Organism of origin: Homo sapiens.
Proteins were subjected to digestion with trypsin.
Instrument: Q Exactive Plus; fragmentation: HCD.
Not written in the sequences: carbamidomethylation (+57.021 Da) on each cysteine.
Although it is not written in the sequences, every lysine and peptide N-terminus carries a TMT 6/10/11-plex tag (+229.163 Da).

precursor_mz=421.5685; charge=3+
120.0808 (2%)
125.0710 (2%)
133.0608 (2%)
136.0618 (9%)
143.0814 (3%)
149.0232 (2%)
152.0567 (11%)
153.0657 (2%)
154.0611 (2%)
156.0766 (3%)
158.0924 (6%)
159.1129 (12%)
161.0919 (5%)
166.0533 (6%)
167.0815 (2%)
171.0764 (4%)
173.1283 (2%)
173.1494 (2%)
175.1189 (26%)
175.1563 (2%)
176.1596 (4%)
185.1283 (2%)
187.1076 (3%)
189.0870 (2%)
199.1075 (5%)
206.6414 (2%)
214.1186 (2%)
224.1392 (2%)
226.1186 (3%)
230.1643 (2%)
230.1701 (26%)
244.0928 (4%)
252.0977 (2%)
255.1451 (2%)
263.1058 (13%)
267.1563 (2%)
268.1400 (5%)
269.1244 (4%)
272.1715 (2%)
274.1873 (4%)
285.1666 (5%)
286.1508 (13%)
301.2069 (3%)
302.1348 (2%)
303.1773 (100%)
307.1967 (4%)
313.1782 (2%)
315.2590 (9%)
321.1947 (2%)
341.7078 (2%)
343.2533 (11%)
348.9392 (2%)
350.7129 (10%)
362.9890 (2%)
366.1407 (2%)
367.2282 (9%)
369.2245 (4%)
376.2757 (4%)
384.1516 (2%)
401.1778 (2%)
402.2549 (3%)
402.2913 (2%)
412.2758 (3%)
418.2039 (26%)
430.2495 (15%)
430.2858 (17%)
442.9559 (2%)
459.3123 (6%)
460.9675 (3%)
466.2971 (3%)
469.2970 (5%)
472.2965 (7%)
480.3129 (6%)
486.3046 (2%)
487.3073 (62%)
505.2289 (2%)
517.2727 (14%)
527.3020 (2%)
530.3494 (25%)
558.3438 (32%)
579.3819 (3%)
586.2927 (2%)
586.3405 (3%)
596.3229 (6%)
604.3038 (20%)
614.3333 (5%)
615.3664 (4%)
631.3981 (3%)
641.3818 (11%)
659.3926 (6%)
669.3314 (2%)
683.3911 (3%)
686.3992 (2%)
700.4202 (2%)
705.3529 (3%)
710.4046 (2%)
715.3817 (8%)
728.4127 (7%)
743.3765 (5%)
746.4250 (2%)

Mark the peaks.
175.1189 y1 +R
303.1773 y2 +Q
418.2039 y3 +D
517.2727 y4 +V
604.3038 y5 +S
705.3529 y6 +T
343.2533 b1 +I
430.2858 b2 +S
487.3073 b3 +G
558.3438 b4 +A
659.3926 b5 +T
746.4250 b6 +S
158.0924 y1-NH3
285.1666 y2-H2O
286.1508 y2-NH3
401.1778 y3-NH3
586.2927 y5-H2O
412.2758 b2-H2O
469.2970 b3-H2O
641.3818 b5-H2O
728.4127 b6-H2O
315.2590 a1
402.2913 a2
459.3123 a3
530.3494 a4
631.3981 a5
159.1129 internal SV-CO
161.0919 internal TS-CO
171.0764 internal TS-H2O
187.1076 internal SV
189.0870 internal TS
244.0928 internal DQ
302.1348 internal SVD
230.1701 whole tag

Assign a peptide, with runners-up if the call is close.
1. ISGATSVDQR - firm

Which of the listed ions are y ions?
y1, y2, y3, y4, y5 and y6.